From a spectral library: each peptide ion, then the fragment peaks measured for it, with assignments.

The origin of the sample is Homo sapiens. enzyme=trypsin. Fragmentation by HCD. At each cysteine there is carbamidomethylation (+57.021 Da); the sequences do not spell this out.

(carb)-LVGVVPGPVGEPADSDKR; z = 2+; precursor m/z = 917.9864
101.0714 (3)
110.0716 (7)
120.0808 (8)
129.1024 (32) [a1]
130.0862 (6)
136.0752 (8)
147.1127 (12)
157.0972 (12) [b1]
169.0972 (5) [internal PA]
171.1126 (2)
175.1190 (13) [y1]
185.0921 (3)
185.1657 (8)
187.1439 (7)
197.1286 (5) [internal VP]
211.1441 (2)
213.1597 (9)
215.1389 (6)
222.9431 (6)
228.1706 (5) [a2]
231.0973 (21)
235.0825 (2)
242.1504 (2)
244.1659 (9)
252.1095 (10)
254.1503 (2) [internal VPG]
256.1649 (23) [b2]
260.1970 (5)
268.1649 (3)
270.1819 (14)
303.2138 (23) [y2]
313.1867 (80) [b3]
323.2075 (2)
327.2398 (2)
341.2541 (7)
351.2026 (3) [internal VPGP]
355.2328 (5) [internal VGVV]
369.2510 (2)
384.2601 (6) [a4]
412.2555 (50) [b4]
421.2303 (5)
430.2265 (3)
438.2626 (2)
448.3081 (3)
505.2738 (12) [y4]
511.3268 (4) [b5]
513.2825 (3)
537.2661 (6) [y10++]
577.2790 (4) [y11-NH3++]
585.7873 (7) [y11++]
605.3180 (2)
614.2977 (2) [y12++]
615.3704 (2)
639.2314 (2)
662.8271 (43) [y13++]
674.3066 (2) [y6-NH3]
712.3647 (10) [y14++]
738.2993 (2)
742.8993 (20)
744.3928 (5)
747.4254 (3)
771.3593 (2) [y7-NH3]
788.3871 (16) [y7]
807.3899 (6)
824.4148 (3)
824.9266 (5)
840.4415 (4)
858.4551 (3)
860.5062 (2)
896.4609 (2)
949.4799 (3)
974.4539 (11) [y9]
1010.5425 (8)
1014.5247 (7)
1022.4421 (10)
1050.5094 (7)
1051.5142 (8)
1064.0642 (4)
1074.5376 (6)
1075.5114 (2)
1078.6094 (5)
1163.5924 (8)
1170.5730 (6) [y11]
1184.5953 (2)
1189.6519 (6)
1190.6530 (6)
1193.6353 (10)
1199.6755 (20)
1202.6475 (8)
1203.6202 (4)
1227.5958 (9) [y12]
1270.6196 (8)
1273.6504 (7)
1307.6301 (4) [y13-NH3]
1324.6498 (100) [y13]
1356.7158 (4)
1358.6901 (2)
1423.7266 (11) [y14]
1464.7101 (5)
1484.7849 (6)
How sure: high

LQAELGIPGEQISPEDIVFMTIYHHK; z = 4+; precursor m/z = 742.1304
110.0713 (3) [Imm-H]
111.1167 (2)
111.4439 (3)
120.0805 (6) [Imm-F]
129.1019 (3) [y1-H2O]
136.0749 (3) [Imm-Y]
147.1124 (3) [y1]
149.0438 (5)
155.0806 (16)
167.0547 (3)
187.0702 (3)
197.1270 (3)
201.0867 (3)
201.1214 (3)
208.0947 (2)
225.1229 (4) [b2-NH3]
227.1019 (5)
239.0939 (2)
242.1487 (18) [b2]
256.1281 (4)
258.1078 (3)
266.1591 (14) [y2-H2O]
269.1473 (3)
275.1226 (9)
281.0497 (13)
284.1228 (27) [internal PGE]
284.1703 (5) [y2]
299.0603 (43)
301.0560 (5)
301.1499 (5)
306.9444 (2)
314.1707 (3) [internal AEL]
315.1283 (3) [internal GEQ]
342.1281 (30) [internal PED]
343.1271 (3)
344.9767 (4)
345.9738 (3)
353.1791 (4) [internal EQI-H2O]
355.0695 (3)
355.2324 (3)
359.0258 (18)
367.2334 (9)
371.1919 (9) [internal EQI]
375.2403 (3)
377.5020 (3)
379.1935 (4)
394.6385 (3)
395.2262 (4)
397.2111 (4)
412.1798 (40) [internal PGEQ]
415.0349 (9)
421.2287 (10) [y3]
425.2011 (5) [b4-NH3]
427.2154 (6) [internal ISPE]
429.1609 (9) [internal SPED]
442.2281 (3) [b4]
455.2110 (5) [internal PEDI]
456.2788 (5)
464.9574 (3)
466.2670 (3)
471.7984 (3)
482.2220 (15)
484.2720 (5)
497.2670 (3)
507.5377 (3)
510.2932 (3)
511.9021 (5)
525.2632 (13) [internal PGEQI]
529.9114 (43)
542.2433 (11)
543.9364 (3) [y13+++]
545.8837 (3)
547.9232 (100)
549.5783 (2)
554.2834 (3) [internal PEDIV]
565.9332 (13)
567.3049 (4)
584.2893 (17) [y4]
594.3002 (4)
595.3048 (5) [b6-NH3]
612.3137 (15)
697.3828 (5) [y5]
702.3522 (3) [y11++]
707.4004 (5) [b7-H2O]
725.4135 (12) [b7]
747.6901 (3) [y19+++]
798.4276 (17) [y6]
815.9072 (10)
839.4169 (4)
858.9109 (3) [y14++]
859.4253 (9)
929.4615 (12) [y7]
953.4186 (12)
1058.5160 (3) [y8-H2O]
1066.4930 (5)
1076.5256 (34) [y8]
1175.5974 (12) [y9]
1176.6157 (9)
1177.6016 (5) [y20++]
1939.5143 (3)
How sure: high

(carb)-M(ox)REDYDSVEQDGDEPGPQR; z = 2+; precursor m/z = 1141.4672
131.1604 (3)
143.6724 (3)
151.1830 (3)
152.4431 (3)
174.4961 (3)
175.1190 (21) [y1]
188.8884 (3)
190.1178 (3)
200.1512 (3)
229.1416 (5)
231.3560 (3)
248.9639 (3)
260.3762 (3)
292.1302 (5)
293.3166 (3)
299.0202 (3)
311.3241 (3)
324.7206 (3)
350.5504 (3)
380.1945 (6) [internal PGPQ]
383.2046 (8) [y3-NH3]
393.5516 (3)
395.1674 (6)
399.3517 (3)
443.6362 (3)
450.2097 (3)
457.2545 (5) [y4]
467.1904 (4)
470.8312 (3)
473.6476 (3)
484.2169 (8)
491.2230 (3)
510.1926 (14)
520.2502 (3)
520.8520 (3)
522.6751 (3)
527.2216 (12) [b4-CH4SO]
527.7403 (4)
537.2777 (18) [y5-NH3]
541.1176 (3)
554.3042 (96) [y5]
560.7193 (3)
574.1971 (5) [b4-NH3]
578.3829 (3)
585.8599 (3)
591.2179 (12) [b4]
612.6235 (3)
621.9333 (3)
636.0811 (3)
651.4132 (3)
662.2449 (3)
665.3355 (12) [y6-H2O]
683.3470 (100) [y6]
706.3152 (5)
762.3055 (9)
788.2841 (22)
805.3105 (20) [b6-CH4SO]
843.1904 (3)
852.2896 (10) [b6-NH3]
855.3953 (80) [y8]
869.3160 (6) [b6]
878.4666 (3)
968.3931 (3) [y17++]
970.4323 (6) [y9]
1079.4462 (4)
1081.4562 (3) [y10-NH3]
1087.4492 (5)
1087.9617 (39)
1098.4893 (12) [y10]
1100.9539 (87)
1109.4669 (32) [prec-CH4SO++]
1119.9657 (14)
1132.9529 (20) [prec-NH3++]
1227.5288 (8) [y11]
1279.6394 (3)
1318.4103 (3)
1320.5474 (8)
1326.5986 (7) [y12]
1346.5085 (20)
1363.5560 (12)
1369.2509 (3)
1395.3674 (3)
1413.6233 (51) [y13]
1427.5421 (5) [b11]
1428.5568 (6) [b11 iso1]
1492.5934 (9)
1493.6047 (11)
1510.6580 (5) [y14-H2O]
1518.5565 (25)
1528.6558 (5) [y14]
1529.6808 (5)
1535.6025 (11) [b13-CH4SO]
1583.5743 (4)
1599.5983 (5) [b13]
1620.7568 (4)
1647.6138 (11)
1664.6373 (7) [b14-CH4SO]
1676.9318 (3)
1691.7065 (17) [y15]
1733.4006 (3)
How sure: high

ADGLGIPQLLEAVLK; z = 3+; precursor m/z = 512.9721
111.0444 (4)
115.0870 (27)
129.0544 (5)
129.1024 (12) [y1-H2O]
130.0862 (7) [y1-NH3]
141.0659 (35)
143.1181 (34) [internal GL-CO]
147.1130 (22) [y1]
159.0766 (27) [a2]
171.1131 (16) [internal GL]
183.1132 (2)
187.0714 (34) [b2]
197.1289 (3)
198.1240 (16) [internal PQ-CO]
199.0710 (2)
199.1807 (7) [internal LL-CO]
201.0870 (6) [internal EA]
211.1807 (5)
219.1744 (35)
226.1187 (83) [internal PQ]
227.1757 (8) [internal LL]
228.1348 (24) [internal GLG]
239.1750 (5)
240.1340 (7)
242.1498 (2) [internal QL]
242.1870 (5) [y2-H2O]
243.1349 (7) [internal LE]
244.0927 (25) [b3]
258.1444 (2)
260.1970 (29) [y2]
264.2322 (10)
268.1306 (3)
284.1982 (2) [internal LGI]
286.1401 (8) [internal DGL]
294.1808 (2)
297.1548 (2)
300.1560 (12) [internal EAV]
310.2108 (2)
311.1721 (36)
311.2061 (3)
312.1558 (11)
312.1810 (4)
313.2238 (19)
314.1704 (13) [internal LEA]
325.1508 (6)
329.1822 (12) [a4]
336.7178 (6) [y6++]
339.1657 (5) [b4-H2O]
339.2030 (28) [internal IPQ]
341.2172 (11) [internal GLGI]
343.1606 (19) [internal DGLG]
354.2046 (2)
356.2199 (5) [internal LLE]
357.1776 (11) [b4]
359.2643 (13) [y3]
368.1924 (11)
369.1800 (6)
379.2337 (6)
385.2455 (8)
386.2031 (13) [a5]
396.1852 (16) [b5-H2O]
396.2240 (3) [internal GIPQ]
397.2420 (4)
410.2389 (3)
412.1808 (3)
413.2392 (14) [internal LEAV]
414.1968 (24) [b5]
425.2371 (10)
427.2567 (14) [internal LLEA]
428.2521 (10)
430.3027 (29) [y4]
448.2822 (5) [y8-H2O++]
452.2927 (9)
456.2464 (7)
481.2722 (10)
482.2668 (6)
497.3032 (37) [y9-NH3++]
499.2850 (24) [a6]
505.8164 (100) [y9++]
509.2661 (15)
511.2581 (2)
526.3235 (11)
527.2781 (27) [b6]
541.3358 (5) [y5-H2O]
559.3456 (53) [y5]
581.3318 (7) [internal PQLLE]
624.3444 (2)
635.3470 (2)
652.3649 (13) [internal PQLLEA]
672.4291 (81) [y6]
724.4065 (2)
734.3892 (9) [b8-H2O]
751.4359 (14)
752.3946 (13) [b8]
785.5132 (76) [y7]
864.5203 (6)
896.5462 (14) [y8-NH3]
913.5684 (21) [y8]
975.5842 (5)
1010.6256 (61) [y9]
How sure: high

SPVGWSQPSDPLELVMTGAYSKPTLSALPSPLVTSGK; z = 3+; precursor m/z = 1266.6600
129.1026 (15) [y1-H2O]
130.0652 (9)
132.0810 (4)
136.0760 (4) [Imm-Y]
157.0974 (11) [a2]
159.0923 (15) [Imm-W]
167.0819 (5) [b2-H2O]
169.1337 (16) [internal PV-CO]
181.0975 (5)
183.0917 (4)
183.1499 (23) [internal PL-CO]
185.0923 (11) [b2]
187.0868 (3)
197.1293 (8) [internal PV]
204.1358 (3) [y2]
209.0921 (3)
211.1448 (19) [internal PL]
216.1145 (8) [internal GW-CO]
216.1333 (6) [internal SK]
224.1038 (3)
226.1189 (8) [internal QP]
244.1086 (14) [internal GW]
254.1507 (15) [internal PVG]
266.1507 (24) [b3-H2O]
271.1772 (9)
282.1094 (3) [internal PSD-H2O]
284.1610 (24) [b3]
291.1667 (10) [y3]
300.1214 (5) [internal PSD]
323.1729 (3) [b4-H2O]
326.1720 (3) [internal DPL]
331.1411 (10) [internal GWS]
340.1859 (18) [internal PLE]
341.1826 (26) [b4]
380.1966 (3)
392.2177 (20) [y4]
410.2073 (5)
412.2362 (9)
440.2338 (7) [internal PVGW]
441.1871 (4)
453.2713 (8) [internal PLEL]
459.1978 (3) [internal GWSQ]
464.2308 (4)
491.2864 (12) [y5]
499.2672 (44) [a5]
509.2535 (18) [b5-H2O]
527.2618 (68) [b5]
535.2779 (4)
538.2667 (9)
540.2601 (3)
551.2670 (3)
552.3421 (4) [internal PLELV]
568.2957 (3)
578.2740 (11)
596.2824 (15) [b6-H2O]
614.2962 (27) [b6]
631.3188 (15)
639.3060 (4)
701.4208 (19) [y7]
706.3345 (12)
707.3204 (10)
714.3608 (4) [a7]
724.3425 (61) [b7-H2O]
739.3506 (4)
742.3539 (100) [b7]
747.8738 (3)
796.9014 (4)
798.4653 (3) [y16++]
839.4160 (5) [b8]
867.4995 (4) [y9-H2O]
885.5061 (79) [y9]
932.4423 (3)
987.5462 (4) [y20++]
998.5880 (11) [y10]
1023.4554 (4) [b10-H2O]
1038.0852 (4) [y21++]
1041.4644 (35) [b10]
1043.4570 (3)
1069.6312 (9) [y11]
1103.6021 (4) [y22++]
1104.6060 (4)
1156.6671 (13) [y12]
1188.1327 (3)
1205.6423 (4)
1260.6989 (3)
1261.0007 (12) [prec-NH3+++]
1321.7212 (3) [y26-H2O++]
1379.2622 (20) [y27++]
1380.7111 (5)
1467.8464 (46) [y15]
1469.8318 (4)
1520.3168 (3) [y30-NH3++]
1528.8210 (62) [y30++]
1584.3969 (6)
1584.8374 (21)
1592.8209 (14) [b15]
1595.9613 (3) [y16]
1636.3641 (25) [y32++]
1637.7819 (3)
1758.4196 (4)
How sure: high